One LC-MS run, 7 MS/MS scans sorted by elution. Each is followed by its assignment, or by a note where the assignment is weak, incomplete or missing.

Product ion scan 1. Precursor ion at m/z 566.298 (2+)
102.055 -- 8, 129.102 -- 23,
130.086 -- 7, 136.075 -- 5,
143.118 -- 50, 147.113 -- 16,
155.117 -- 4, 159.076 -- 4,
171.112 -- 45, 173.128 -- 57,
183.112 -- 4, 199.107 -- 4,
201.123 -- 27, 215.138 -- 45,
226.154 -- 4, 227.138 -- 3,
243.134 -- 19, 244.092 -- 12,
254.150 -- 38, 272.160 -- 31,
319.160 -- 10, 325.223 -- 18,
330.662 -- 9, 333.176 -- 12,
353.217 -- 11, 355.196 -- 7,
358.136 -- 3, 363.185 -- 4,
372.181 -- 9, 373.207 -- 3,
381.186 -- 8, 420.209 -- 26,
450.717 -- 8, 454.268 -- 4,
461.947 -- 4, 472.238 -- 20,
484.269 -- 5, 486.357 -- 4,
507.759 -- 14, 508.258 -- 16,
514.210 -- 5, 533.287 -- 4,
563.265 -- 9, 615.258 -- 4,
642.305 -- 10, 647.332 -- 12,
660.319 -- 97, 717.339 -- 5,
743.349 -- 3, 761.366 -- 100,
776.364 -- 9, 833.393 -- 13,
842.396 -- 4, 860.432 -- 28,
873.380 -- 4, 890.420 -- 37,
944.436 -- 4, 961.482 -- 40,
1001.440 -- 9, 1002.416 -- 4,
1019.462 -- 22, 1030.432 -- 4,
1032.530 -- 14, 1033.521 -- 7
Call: VATVTPTEGEK
Estimated confidence: 99%
Calculated monoisotopic mass: 1130.5819 Da | Matched intensity: 68% | Cleavages seen: 7 of 10 | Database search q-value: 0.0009 | Measured neutral mass: 1130.581 Da
Peak annotations: 147.113 [y1] | 333.176 [y3] | 563.265 [y5] | 660.319 [y6] | 330.662 [y6^2] | 761.366 [y7] | 381.186 [y7^2] | 860.432 [y8] | 961.482 [y9] | 171.112 [b2] | 272.160 [b3] | 129.102 [y1-H2O] | 130.086 [y1-NH3] | 642.305 [y6-H2O] | 743.349 [y7-H2O] | 372.181 [y7-H2O^2] | 472.238 [y9-H2O^2] | 507.759 [y10-H2O^2] | 254.150 [b3-H2O] | 353.217 [b4-H2O] | 454.268 [b5-H2O] | 143.118 [a2] | 173.128 [internal TV-CO] | 183.112 [internal TV-H2O] | 199.107 [internal TP] | 201.123 [internal TV] | 373.207 [internal ATVT] | 514.210 [internal PTEGE] | 102.055 [immonium E] | 508.258 [y10-H2O^2+i]

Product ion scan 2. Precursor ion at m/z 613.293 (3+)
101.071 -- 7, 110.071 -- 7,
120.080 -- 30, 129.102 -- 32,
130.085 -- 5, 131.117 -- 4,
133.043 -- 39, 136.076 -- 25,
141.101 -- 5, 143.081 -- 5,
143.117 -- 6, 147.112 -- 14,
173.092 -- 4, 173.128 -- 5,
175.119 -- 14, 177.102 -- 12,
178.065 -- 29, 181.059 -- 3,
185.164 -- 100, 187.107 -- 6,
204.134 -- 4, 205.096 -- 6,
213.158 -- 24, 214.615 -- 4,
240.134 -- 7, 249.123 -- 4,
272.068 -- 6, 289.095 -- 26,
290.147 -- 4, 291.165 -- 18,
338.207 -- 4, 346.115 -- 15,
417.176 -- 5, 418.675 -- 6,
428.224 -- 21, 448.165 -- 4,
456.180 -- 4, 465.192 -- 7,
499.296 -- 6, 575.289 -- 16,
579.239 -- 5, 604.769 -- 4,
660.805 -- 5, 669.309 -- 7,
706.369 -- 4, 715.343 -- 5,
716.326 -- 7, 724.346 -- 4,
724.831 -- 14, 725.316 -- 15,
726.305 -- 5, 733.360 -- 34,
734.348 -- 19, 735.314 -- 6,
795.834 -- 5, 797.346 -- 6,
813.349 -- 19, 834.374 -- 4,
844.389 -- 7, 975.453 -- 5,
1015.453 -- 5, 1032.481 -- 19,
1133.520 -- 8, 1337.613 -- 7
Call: VIC(cam)QGFTGNQGTFH(cam)SK
Estimated confidence: 40%
Other contenders: VIC(cam)QGFTGNQGTFHSK(cam) (prob. 15%)
These differ only in where the modification sits.
Measured neutral mass: 1836.857 Da
Peak annotations for the leading candidate: 147.112 [y1] | 428.224 [y3] | 214.615 [y3^2] | 575.289 [y4] | 733.360 [y6] | 975.453 [y8] | 1032.481 [y9] | 1133.520 [y10] | 1337.613 [y12] | 669.309 [y12^2] | 813.349 [y14^2] | 213.158 [b2] | 129.102 [y1-H2O] | 130.085 [y1-NH3] | 715.343 [y6-H2O] | 716.326 [y6-NH3] | 844.389 [y7-NH3] | 1015.453 [y9-NH3] | 660.805 [y12-NH3^2] | 724.346 [y13-H2O^2] | 724.831 [y13-NH3^2] | 185.164 [a2] | 177.102 [internal GF-CO] | 205.096 [internal GF] | 249.123 [internal FT] | 289.095 [internal C(cam)Q] | 346.115 [internal C(cam)QG] | 101.071 [immonium Q] | 110.071 [immonium H] | 120.080 [immonium F] | 133.043 [immonium C(cam)]

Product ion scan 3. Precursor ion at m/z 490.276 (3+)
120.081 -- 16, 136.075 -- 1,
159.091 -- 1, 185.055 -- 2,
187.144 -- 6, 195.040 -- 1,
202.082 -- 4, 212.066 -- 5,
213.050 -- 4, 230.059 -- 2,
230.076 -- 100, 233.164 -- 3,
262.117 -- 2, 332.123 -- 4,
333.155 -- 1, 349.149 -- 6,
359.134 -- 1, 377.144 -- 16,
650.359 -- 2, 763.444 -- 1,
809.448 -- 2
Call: TLFNALYTK(cam)NVK
Estimated confidence: 25%
Other contenders: (cam)-TLFNALYTKNVK (prob. 10%)
These differ only in where the modification sits.
Measured neutral mass: 1467.806 Da
Peak annotations for the leading candidate: 809.448 [y6] | 187.144 [a2] | 120.081 [immonium F] | 136.075 [immonium Y]

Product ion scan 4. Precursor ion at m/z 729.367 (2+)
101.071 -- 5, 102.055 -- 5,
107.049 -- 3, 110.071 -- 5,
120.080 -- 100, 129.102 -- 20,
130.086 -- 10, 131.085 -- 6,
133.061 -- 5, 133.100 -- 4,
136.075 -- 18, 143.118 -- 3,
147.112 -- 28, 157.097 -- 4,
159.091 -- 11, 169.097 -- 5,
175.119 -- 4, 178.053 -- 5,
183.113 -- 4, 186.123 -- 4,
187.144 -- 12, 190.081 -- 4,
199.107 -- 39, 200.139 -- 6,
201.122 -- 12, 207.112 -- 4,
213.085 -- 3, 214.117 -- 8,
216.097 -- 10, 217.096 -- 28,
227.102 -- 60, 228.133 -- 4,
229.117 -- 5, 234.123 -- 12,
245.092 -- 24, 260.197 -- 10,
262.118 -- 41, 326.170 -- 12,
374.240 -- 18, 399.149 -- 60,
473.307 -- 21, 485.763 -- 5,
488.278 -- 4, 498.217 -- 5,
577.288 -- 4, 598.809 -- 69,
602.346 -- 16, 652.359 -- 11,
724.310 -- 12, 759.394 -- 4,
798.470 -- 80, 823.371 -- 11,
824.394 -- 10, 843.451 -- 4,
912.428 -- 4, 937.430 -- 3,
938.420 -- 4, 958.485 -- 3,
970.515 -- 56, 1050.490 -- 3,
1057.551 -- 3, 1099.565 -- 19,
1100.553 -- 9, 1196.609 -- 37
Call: FNPED(cam)PVEVNIK
Estimated confidence: 75%
Measured neutral mass: 1456.719 Da
Peak annotations: 147.112 [y1] | 260.197 [y2] | 374.240 [y3] | 473.307 [y4] | 602.346 [y5] | 798.470 [y7] | 970.515 [y8] | 485.763 [y8^2] | 1099.565 [y9] | 1196.609 [y10] | 598.809 [y10^2] | 262.118 [b2] | 129.102 [y1-H2O] | 130.086 [y1-NH3] | 245.092 [b2-NH3] | 234.123 [a2] | 186.123 [internal VN-CO] | 199.107 [internal PE-CO] | 200.139 [internal NI-CO] | 201.122 [internal VE-CO] | 214.117 [internal VN] | 227.102 [internal PE] | 228.133 [internal NI] | 229.117 [internal VE] | 326.170 [internal PVE] | 399.149 [internal PED(cam)] | 498.217 [internal ED(cam)PV] | 724.310 [internal PED(cam)PVE] | 102.055 [immonium E] | 120.080 [immonium F]

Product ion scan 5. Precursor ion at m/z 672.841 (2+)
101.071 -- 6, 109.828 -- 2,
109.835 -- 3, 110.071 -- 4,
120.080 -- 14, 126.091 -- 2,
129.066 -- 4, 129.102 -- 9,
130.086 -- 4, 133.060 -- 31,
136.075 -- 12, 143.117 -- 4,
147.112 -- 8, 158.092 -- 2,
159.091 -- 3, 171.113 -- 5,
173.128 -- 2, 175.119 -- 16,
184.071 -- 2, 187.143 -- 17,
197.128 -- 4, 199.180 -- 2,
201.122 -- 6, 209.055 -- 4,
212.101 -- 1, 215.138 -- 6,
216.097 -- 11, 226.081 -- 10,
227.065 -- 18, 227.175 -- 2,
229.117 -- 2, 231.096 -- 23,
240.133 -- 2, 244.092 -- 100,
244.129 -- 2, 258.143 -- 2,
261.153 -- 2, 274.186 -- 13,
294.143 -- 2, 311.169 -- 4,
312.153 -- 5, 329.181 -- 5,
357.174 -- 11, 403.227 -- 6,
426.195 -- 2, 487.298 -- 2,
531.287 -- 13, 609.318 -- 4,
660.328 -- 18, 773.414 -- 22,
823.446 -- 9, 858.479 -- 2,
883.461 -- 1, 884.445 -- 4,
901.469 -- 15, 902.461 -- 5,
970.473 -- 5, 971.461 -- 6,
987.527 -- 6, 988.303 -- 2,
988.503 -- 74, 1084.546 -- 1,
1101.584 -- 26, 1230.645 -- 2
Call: DQISQLEQQ(deam)VR
Estimated confidence: 95%
Calculated monoisotopic mass: 1343.6681 Da | Matched intensity: 63% | Cleavages seen: 9 of 10 | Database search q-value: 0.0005 | Measured neutral mass: 1343.667 Da
Peak annotations: 175.119 [y1] | 274.186 [y2] | 403.227 [y3] | 531.287 [y4] | 660.328 [y5] | 773.414 [y6] | 901.469 [y7] | 988.503 [y8] | 1101.584 [y9] | 244.092 [b2] | 357.174 [b3] | 158.092 [y1-NH3] | 883.461 [y7-H2O] | 884.445 [y7-NH3] | 226.081 [b2-H2O] | 227.065 [b2-NH3] | 426.195 [b4-H2O] | 216.097 [a2] | 329.181 [a3] | 173.128 [internal IS-CO] | 201.122 [internal IS] | 229.117 [internal Q(deam)V] | 101.071 [immonium Q]

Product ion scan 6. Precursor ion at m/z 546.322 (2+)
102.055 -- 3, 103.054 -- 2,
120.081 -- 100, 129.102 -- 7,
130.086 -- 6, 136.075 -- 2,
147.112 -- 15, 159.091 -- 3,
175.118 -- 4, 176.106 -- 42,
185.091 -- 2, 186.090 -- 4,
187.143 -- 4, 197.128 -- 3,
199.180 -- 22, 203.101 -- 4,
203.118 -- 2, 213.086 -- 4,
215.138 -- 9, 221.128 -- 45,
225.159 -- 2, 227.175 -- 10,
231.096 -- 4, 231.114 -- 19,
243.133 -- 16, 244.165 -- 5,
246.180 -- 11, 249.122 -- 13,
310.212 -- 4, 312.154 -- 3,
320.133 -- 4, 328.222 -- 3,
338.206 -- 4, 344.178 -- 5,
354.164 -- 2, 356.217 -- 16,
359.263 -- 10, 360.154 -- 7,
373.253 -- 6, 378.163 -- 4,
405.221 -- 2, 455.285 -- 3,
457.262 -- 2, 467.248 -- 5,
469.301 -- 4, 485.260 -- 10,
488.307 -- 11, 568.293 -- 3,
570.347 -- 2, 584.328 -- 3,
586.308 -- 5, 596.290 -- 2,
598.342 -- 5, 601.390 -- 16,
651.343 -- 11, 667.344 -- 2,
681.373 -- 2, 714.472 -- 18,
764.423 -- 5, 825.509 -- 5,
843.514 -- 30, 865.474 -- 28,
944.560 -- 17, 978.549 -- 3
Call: FTQ(deam)LLEIVK
Estimated confidence: 99%
Calculated monoisotopic mass: 1090.6274 Da | Matched intensity: 71% | Cleavages seen: 8 of 8 | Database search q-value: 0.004 | Measured neutral mass: 1090.629 Da
Peak annotations: 147.112 [y1] | 246.180 [y2] | 359.263 [y3] | 488.307 [y4] | 601.390 [y5] | 714.472 [y6] | 843.514 [y7] | 944.560 [y8] | 249.122 [b2] | 378.163 [b3] | 129.102 [y1-H2O] | 130.086 [y1-NH3] | 825.509 [y7-H2O] | 231.114 [b2-H2O] | 360.154 [b3-H2O] | 221.128 [a2] | 199.180 [internal LL-CO] | 203.101 [internal TQ(deam)-CO] | 213.086 [internal TQ(deam)-H2O] | 215.138 [internal Q(deam)L-CO] | 227.175 [internal LL] | 231.096 [internal TQ(deam)] | 243.133 [internal Q(deam)L] | 344.178 [internal TQ(deam)L] | 356.217 [internal Q(deam)LL] | 455.285 [internal LEIV] | 457.262 [internal TQ(deam)LL] | 469.301 [internal LLEI] | 485.260 [internal Q(deam)LLE] | 102.055 [immonium E] | 120.081 [immonium F]

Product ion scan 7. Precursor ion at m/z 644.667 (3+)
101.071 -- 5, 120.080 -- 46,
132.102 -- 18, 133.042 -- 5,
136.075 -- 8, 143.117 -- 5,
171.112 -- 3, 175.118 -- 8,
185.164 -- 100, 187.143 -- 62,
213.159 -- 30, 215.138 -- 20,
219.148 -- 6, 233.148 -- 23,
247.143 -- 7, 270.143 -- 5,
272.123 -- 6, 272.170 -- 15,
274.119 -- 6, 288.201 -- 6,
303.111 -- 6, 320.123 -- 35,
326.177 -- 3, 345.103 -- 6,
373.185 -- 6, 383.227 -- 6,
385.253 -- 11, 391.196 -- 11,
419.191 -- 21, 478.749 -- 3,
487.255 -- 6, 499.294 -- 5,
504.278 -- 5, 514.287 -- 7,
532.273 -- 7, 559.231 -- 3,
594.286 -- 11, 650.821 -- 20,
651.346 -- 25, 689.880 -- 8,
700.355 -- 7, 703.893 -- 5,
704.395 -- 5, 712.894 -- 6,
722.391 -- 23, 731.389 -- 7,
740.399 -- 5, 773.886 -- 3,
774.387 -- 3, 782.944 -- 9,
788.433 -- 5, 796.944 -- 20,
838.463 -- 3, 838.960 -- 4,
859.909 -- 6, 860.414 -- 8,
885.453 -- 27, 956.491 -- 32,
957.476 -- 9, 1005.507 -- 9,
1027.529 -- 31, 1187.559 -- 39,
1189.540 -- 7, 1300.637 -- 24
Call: IVGDFVLC(cam)AAYAHELPR with an M+1 precursor
Estimated confidence: 99%
Calculated monoisotopic mass: 1929.9771 Da | Matched intensity: 68% | Cleavages seen: 13 of 16 | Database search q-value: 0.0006 | Measured neutral mass: 1930.979 Da (M+1 peak)
Peak annotations: 175.118 [y1] | 272.170 [y2] | 385.253 [y3] | 651.346 [y5] | 326.177 [y5^2] | 722.391 [y6] | 885.453 [y7] | 956.491 [y8] | 478.749 [y8^2] | 1027.529 [y9] | 1187.559 [y10] | 594.286 [y10^2] | 1300.637 [y11] | 650.821 [y11^2] | 700.355 [y12^2] | 773.886 [y13^2] | 859.909 [y15^2] | 213.159 [b2] | 532.273 [b5] | 957.476 [b9-H2O] | 185.164 [a2] | 504.278 [a5] | 219.148 [internal FV-CO] | 247.143 [internal FV] | 272.123 [internal VGD] | 274.119 [internal LC(cam)] | 303.111 [internal C(cam)AA] | 320.123 [internal GDF] | 373.185 [internal VLC(cam)] | 419.191 [internal VGDF] | 120.080 [immonium F] | 133.042 [immonium C(cam)] | 136.075 [immonium Y] | 774.387 [y13^2+i] | 860.414 [y15^2+i]

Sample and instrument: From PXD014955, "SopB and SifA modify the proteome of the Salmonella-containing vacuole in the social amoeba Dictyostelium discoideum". Species listed for the study: Dictyostelium discoideum and Salmonella enterica subsp. enterica serovar Typhimurium str. 14028S. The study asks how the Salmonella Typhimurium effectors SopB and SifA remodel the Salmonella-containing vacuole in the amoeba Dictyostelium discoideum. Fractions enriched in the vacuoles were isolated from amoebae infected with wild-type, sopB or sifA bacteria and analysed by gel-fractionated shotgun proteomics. Experimental condition: fraction: gel slice 7. Proteins were subjected to digestion with trypsin. The instrument in this experiment was Q Exactive; ions were fragmented by HCD.